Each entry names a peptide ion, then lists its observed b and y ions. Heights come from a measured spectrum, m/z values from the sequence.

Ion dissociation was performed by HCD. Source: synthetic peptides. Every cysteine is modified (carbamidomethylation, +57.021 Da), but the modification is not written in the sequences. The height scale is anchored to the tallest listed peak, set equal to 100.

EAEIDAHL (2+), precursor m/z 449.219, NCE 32
132.102 16 y1
201.087 18 b2
269.161 68 y2
330.130 3 b3
340.198 45 y3
455.225 100 y4
568.309 42 y5
697.352 25 y6
768.389 4 y7

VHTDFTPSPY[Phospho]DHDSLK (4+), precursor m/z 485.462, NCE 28
147.113 30 y1
237.135 20 b2
260.197 8 y2
338.182 5 b3
347.229 10 y3
351.166 4 b6++
413.508 39 y10+++
453.209 28 b4
527.716 100 y8++
571.232 32 y9++
599.315 10 y5
600.278 54 b5
619.758 43 y10++
701.325 9 b6
714.342 3 y6
957.371 3 y7
1054.424 20 y8
1141.456 4 y9

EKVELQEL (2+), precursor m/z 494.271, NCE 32
132.102 100 y1
258.145 13 b2
261.145 8 y2
357.213 18 b3
389.203 8 y3
486.256 16 b4
599.340 19 b5
727.398 18 b6
856.441 12 b7

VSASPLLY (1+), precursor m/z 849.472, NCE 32
187.108 10 b2
258.145 6 b3
295.165 51 y2
345.177 23 b4
442.230 26 b5
505.302 100 y4
555.314 24 b6
592.334 10 y5
668.398 16 b7

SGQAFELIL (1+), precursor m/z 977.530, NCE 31
145.061 9 b2
245.186 7 y2
273.119 88 b3
344.156 96 b4
491.225 57 b5
620.267 97 b6
733.352 100 b7
846.436 20 b8